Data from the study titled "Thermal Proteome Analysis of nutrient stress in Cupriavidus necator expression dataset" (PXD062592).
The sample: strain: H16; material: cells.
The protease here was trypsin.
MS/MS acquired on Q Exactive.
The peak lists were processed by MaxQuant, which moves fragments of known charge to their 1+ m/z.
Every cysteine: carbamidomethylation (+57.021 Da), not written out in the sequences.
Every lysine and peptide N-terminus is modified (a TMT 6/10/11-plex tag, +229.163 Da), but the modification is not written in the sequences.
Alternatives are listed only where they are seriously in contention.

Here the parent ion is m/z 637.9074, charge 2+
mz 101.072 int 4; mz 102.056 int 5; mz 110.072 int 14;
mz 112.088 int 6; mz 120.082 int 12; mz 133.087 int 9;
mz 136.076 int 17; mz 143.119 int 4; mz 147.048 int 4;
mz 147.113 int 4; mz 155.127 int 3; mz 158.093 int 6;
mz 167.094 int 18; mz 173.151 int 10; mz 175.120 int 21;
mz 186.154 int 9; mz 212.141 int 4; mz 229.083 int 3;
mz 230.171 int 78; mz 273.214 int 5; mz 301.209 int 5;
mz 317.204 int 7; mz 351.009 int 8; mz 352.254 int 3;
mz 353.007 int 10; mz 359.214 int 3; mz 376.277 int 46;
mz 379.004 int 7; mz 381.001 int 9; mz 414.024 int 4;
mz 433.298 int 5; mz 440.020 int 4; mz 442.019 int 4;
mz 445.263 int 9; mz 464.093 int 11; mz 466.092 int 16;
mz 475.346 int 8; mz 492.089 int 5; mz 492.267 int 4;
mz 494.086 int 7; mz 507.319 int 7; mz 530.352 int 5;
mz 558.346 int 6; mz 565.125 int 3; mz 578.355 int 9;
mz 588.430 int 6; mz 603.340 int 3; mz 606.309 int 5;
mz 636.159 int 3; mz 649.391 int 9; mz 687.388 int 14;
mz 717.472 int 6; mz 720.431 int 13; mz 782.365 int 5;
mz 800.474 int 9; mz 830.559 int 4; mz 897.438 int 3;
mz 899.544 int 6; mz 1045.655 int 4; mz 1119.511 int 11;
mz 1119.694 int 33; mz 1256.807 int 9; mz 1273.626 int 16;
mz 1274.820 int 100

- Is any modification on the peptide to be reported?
  The answer is no.

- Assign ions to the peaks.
  y1 at 376.277 | y2 at 475.346 | y3 at 588.430 | y4 at 717.472 | y5 at 830.559 | b1 at 317.204 | b2 at 445.263 | b3 at 558.346 | b4 at 687.388 | b5 at 800.474 | b6 at 899.544 | a3 at 530.352 | p at 1274.820 | imm Q at 101.072 | imm E at 102.056 | intact tag at 230.171

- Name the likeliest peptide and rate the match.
  SQIEIVK
Reliability: 0.99

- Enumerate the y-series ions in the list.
  y1, y2, y3, y4 and y5.

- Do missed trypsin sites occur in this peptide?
  Missed sites: 0.

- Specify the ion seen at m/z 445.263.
  The signal at m/z 445.263 corresponds to b2, namely the first 2 residues (SQ), charge 1+.